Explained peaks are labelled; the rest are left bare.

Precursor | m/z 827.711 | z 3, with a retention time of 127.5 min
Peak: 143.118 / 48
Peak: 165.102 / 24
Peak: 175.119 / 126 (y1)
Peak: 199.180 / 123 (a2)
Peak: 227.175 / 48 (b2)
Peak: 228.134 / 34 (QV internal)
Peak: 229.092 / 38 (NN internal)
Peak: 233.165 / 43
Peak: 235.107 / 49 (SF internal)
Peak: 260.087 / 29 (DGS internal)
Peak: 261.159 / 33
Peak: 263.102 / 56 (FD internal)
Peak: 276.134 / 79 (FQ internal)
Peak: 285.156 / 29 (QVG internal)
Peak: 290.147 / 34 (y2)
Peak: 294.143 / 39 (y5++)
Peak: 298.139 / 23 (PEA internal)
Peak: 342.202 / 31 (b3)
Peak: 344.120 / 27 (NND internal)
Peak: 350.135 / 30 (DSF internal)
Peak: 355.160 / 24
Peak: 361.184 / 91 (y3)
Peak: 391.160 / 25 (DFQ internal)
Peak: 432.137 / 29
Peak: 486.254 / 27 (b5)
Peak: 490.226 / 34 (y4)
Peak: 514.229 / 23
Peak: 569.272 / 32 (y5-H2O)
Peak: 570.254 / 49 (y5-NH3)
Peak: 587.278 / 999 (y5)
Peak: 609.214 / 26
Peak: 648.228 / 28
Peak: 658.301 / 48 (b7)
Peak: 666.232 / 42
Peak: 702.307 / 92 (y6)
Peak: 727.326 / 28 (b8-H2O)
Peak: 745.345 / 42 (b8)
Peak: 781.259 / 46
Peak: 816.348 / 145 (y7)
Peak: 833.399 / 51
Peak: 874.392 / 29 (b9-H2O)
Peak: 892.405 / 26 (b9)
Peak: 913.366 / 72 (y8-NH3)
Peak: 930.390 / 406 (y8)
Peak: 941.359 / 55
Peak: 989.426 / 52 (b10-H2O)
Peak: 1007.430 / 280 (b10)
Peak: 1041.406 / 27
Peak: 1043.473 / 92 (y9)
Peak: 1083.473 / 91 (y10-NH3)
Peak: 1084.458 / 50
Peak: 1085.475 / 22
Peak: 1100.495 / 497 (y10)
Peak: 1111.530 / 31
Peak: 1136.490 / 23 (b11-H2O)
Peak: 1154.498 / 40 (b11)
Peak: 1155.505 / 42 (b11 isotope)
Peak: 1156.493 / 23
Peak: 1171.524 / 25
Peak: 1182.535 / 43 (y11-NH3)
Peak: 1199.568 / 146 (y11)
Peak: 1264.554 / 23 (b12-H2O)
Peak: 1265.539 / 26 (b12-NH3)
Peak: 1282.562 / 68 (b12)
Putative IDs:
1. LLDGSGDSFDFQVGINNDPEADR (very strong, 99%)
Share of listed intensity explained: 87%
Measured neutral mass: 2480.111 Da
Order not shown by the fragments: G4-S5, G6-D7

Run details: The sample: organism: Bdellovibrio bacteriovorus; material: cells; extract: whole cell extract; method: Q Exactive, HCD, 120 min gradient. Proteins were subjected to digestion with trypsin. Dissociation method: HCD.